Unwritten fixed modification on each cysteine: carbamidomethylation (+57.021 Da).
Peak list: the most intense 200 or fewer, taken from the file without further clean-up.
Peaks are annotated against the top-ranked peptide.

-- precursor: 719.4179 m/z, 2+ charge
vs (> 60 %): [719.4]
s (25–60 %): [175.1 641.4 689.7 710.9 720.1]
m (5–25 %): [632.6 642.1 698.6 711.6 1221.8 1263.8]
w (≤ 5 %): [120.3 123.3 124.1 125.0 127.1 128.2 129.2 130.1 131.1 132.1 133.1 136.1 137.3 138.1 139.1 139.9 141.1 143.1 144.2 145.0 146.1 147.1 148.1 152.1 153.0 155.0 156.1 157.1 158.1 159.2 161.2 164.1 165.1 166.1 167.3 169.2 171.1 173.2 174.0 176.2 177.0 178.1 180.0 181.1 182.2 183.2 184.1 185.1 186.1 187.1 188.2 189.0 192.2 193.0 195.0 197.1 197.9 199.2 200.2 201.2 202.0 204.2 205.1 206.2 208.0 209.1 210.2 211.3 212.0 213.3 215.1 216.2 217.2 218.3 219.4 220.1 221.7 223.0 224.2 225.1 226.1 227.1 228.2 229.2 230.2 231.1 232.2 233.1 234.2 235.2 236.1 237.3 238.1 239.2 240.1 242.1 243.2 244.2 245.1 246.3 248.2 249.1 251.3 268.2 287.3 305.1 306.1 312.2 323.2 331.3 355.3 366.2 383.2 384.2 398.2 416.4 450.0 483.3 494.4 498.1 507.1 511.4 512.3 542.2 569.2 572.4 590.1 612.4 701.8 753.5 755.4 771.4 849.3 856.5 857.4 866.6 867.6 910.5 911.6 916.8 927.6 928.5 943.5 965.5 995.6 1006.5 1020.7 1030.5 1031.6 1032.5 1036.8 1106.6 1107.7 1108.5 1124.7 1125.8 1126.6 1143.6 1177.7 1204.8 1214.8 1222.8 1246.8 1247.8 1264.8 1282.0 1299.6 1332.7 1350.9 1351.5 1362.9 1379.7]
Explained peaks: [(157.1, "y1-H2O"), (175.1, "y1"), (199.2, "a2"), (209.1, "b2-H2O"), (494.4, "b4-NH3"), (511.4, "b4"), (512.3, "b4 iso1"), (572.4, "y5"), (632.6, "b11++"), (701.8, "y6"), (710.9, "precursor-H2O++"), (866.6, "b7"), (910.5, "y8-NH3"), (911.6, "y8-NH3 iso1"), (927.6, "y8"), (928.5, "y8 iso1"), (965.5, "b8"), (1036.8, "b9"), (1107.7, "b10"), (1246.8, "b11-NH3"), (1247.8, "b11-NH3 iso1"), (1263.8, "b11"), (1264.8, "b11 iso1")]
Best hit: LLQRPEEVAARR, firm, 99%
Molecular formula: C61H108N22O18 | Explained intensity: 28% | Protein: Small ribosomal subunit protein uS5 (rpsE, A0QSG6) | Location: 171-182 | Taxon: Mycolicibacterium smegmatis | Precursor neutral mass: 1436.821 Da | Order taken from the database: L1-R4, P5-E6

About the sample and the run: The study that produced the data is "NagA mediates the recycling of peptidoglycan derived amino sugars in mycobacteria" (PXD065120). The material is from Mycolicibacterium smegmatis. Experimental condition: material: whole cells; medium: Middlebrook 7H9; time: mid-exponential phase (OD600 0.8); genotype: wild type. Proteins were proteolysed with trypsin. Instrument = Orbitrap Fusion. Fragments were measured at unit resolution, so match them within 0.5 m/z.